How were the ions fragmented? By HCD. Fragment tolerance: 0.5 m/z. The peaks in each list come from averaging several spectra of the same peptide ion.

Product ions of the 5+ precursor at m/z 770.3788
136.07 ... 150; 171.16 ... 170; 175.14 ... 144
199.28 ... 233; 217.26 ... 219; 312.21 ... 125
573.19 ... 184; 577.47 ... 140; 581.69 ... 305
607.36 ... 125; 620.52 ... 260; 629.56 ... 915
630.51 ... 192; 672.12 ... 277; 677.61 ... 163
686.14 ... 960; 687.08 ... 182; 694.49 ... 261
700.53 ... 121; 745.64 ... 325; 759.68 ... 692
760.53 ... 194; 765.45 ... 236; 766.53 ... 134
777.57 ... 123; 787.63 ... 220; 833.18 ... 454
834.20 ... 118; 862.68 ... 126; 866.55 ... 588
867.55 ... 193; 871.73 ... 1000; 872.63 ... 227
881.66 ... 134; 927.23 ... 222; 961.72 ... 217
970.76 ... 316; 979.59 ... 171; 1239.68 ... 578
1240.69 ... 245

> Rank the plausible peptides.
#1 LLDLHLHANDDLFFPFPTPASSC[Carbamidomethyl]PYITASSAHHR (99%)

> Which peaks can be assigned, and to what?
871.73: y16++ | 686.14: b12++ | 629.56: b11++ | 759.68: b13++ | 866.55: y8 | 1239.68: y11 or y22++ | 833.18: b14++ | 970.76: y18++ | 694.49: y6 | 620.52: y11++ or b11-H2O++ | 765.45: y7 | 199.28: a2 | 787.63: y14++ | 961.72: y18-H2O++ or y9-H2O | 867.55: y8 isotope | 979.59: y9 | 136.07: Y immonium | 175.14: y1 | 881.66: b15++ | 766.53: y7 isotope | 312.21: y2 | 607.36: y5 | 700.53: y12++

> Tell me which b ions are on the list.
b11, b12, b13, b14 and b15.

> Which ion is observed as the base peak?
m/z 871.73 is y16++: the last 16 residues (PASSCPYITASSAHHR), charge 2+.

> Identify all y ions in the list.
y1, y2, y5, y6, y7, y8, y9, y12, y14, y16 and y18.

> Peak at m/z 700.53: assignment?
The peak at m/z 700.53 comes from y12++, that is, the last 12 residues (CPYITASSAHHR), charge 2+.